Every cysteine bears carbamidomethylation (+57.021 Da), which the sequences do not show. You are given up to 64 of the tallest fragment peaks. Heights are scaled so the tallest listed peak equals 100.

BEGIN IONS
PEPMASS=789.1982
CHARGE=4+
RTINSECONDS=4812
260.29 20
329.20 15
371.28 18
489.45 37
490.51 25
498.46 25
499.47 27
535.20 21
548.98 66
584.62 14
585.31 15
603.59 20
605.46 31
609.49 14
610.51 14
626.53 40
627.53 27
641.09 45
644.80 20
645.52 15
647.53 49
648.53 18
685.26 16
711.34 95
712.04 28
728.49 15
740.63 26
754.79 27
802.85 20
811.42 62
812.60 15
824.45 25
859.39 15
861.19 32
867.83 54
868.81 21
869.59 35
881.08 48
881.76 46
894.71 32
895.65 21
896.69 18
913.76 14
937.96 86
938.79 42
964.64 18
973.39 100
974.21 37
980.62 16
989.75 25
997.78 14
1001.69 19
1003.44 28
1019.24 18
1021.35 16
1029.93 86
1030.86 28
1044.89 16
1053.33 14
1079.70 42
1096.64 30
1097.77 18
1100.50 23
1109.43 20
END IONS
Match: NQQKQLEQVIAINLLPSRDTQYLSLIK (99%)
Formula: C140H237N39O43
Theoretical neutral mass: 3152.7557 Da
Error: +2.5 ppm
Share of listed intensity explained: 43%
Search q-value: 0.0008
Neutral mass: 3152.764 Da
Order taken from the database: N1-Q3, K4-E7, Q8-V9, P16-Y22, L23-L25
Fragment matches: y17^2+ at 973.39, y16^2+ at 937.96, y18^2+ at 1029.93, b9^2+ at 548.98, b14^2+ at 811.42, b15^2+ at 867.83, y15^2+ at 881.08, b11^2+ at 641.09, b7 at 869.59, b22^3+ at 861.19, b10^2+ at 605.46, b9 at 1096.64, b26^3+ at 1003.44, b13^2+ at 754.79, b8^2+ or b4 at 499.47, y14^2+ at 824.45, y2 at 260.29, b9 M+1 at 1097.77, b3 at 371.28

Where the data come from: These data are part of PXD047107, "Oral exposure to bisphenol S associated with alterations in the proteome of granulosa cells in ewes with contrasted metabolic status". The sample is from Ovis aries. The sample: strain: Ile-de-France; material: granulosa cells from preovulatory follicles; fraction: gel band 2. The sample was digested using trypsin. Measured on LTQ Orbitrap Velos. MS2 resolution: low (0.5 m/z tolerance).